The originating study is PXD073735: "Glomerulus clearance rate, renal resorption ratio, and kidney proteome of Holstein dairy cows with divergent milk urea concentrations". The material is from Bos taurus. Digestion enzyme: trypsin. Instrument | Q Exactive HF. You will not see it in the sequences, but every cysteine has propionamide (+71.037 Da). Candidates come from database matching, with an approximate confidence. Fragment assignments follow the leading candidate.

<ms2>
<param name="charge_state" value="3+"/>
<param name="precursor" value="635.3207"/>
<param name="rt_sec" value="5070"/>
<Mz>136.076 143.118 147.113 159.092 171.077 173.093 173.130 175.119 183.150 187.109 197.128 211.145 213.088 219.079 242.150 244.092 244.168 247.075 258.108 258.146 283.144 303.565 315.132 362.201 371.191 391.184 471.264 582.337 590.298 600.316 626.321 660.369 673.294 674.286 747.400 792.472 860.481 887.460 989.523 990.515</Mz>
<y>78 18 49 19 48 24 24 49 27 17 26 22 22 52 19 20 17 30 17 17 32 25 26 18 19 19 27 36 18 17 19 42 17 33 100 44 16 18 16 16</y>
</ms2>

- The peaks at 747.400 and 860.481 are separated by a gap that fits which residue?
  The match is leucine or isoleucine (L/I): gap 113.081, residue mass 113.084.

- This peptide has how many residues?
  Residue count: 17.

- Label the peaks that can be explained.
  147.11 → y1
362.20 → y3
660.37 → y6
747.40 → y7
860.48 → y8
989.52 → y9
247.08 → b2
674.29 → b6
173.09 → y3-NH3++
219.08 → a2
258.15 → internal ISG
315.13 → internal ADQ
371.19 → internal IQE

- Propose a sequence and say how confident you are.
  * N(+0.98)MADQIIQEISGQIQSK	fairly confident, 95%

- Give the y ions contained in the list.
  y1, y3, y6, y7, y8 and y9.

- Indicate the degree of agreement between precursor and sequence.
  The m/z calculates to 635.3192, so the error is +2.4 ppm.